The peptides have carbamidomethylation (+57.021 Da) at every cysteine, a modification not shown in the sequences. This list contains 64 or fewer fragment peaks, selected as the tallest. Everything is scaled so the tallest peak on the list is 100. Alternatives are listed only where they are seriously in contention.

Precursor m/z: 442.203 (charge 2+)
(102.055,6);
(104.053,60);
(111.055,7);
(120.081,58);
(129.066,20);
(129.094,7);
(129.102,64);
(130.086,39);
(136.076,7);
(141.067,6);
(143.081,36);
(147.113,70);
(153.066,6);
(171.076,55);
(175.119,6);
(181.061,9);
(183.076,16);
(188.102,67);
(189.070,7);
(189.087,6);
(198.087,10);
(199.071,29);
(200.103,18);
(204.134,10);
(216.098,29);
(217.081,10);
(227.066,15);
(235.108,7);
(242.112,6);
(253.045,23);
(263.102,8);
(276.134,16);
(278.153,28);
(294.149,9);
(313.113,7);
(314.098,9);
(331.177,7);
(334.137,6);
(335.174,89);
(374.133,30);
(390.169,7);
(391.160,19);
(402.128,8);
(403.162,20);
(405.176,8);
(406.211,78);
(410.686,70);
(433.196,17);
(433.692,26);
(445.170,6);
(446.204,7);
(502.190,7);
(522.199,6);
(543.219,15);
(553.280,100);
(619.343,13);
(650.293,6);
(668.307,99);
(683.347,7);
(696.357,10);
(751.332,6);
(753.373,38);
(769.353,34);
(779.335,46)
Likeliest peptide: NTDFAGMK 0.99
Modified residues: none; Formula: C37H58N10O13S; Monoisotopic mass: 882.3906 Da; Share of listed intensity explained: 65%; Cleavages seen: 7 of 7; Measured neutral mass: 882.391 Da; Order not shown by the fragments: none
Peaks accounted for: 147.113 (y_1), 278.153 (y_2), 335.174 (y_3), 406.211 (y_4), 553.280 (y_5), 668.307 (y_6), 769.353 (y_7), 216.098 (b_2), 129.102 (y_1-H2O), 130.086 (y_1-NH3), 650.293 (y_6-H2O), 198.087 (b_2-H2O), 199.071 (b_2-NH3), 313.113 (b_3-H2O), 314.098 (b_3-NH3), 188.102 (a_2), 433.196 (prec-H2O^2+), 433.692 (prec-NH3^2+), 129.066 (int. AG), 189.070 (int. GM), 189.087 (int. TD-CO), 217.081 (int. TD), 235.108 (int. DF-CO), 263.102 (int. DF), 276.134 (int. FAG), 334.137 (int. DFA), 391.160 (int. DFAG), 104.053 (imm M), 120.081 (imm F)

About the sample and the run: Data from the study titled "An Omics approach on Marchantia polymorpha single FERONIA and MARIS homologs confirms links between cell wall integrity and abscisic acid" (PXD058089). organism=Marchantia polymorpha. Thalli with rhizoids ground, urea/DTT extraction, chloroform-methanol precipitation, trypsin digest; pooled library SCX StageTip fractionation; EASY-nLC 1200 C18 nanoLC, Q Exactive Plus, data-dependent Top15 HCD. The sample: run type: fraction series; material: thallus with rhizoids; pooled conditions: Tak-1, Tak-2, Mpfer-1, Mpmri-1; extract: strong cation exchange fractionation; fraction: SCX fraction 6. Digested with trypsin. Fragmentation by HCD; spectra measured on Q Exactive Plus.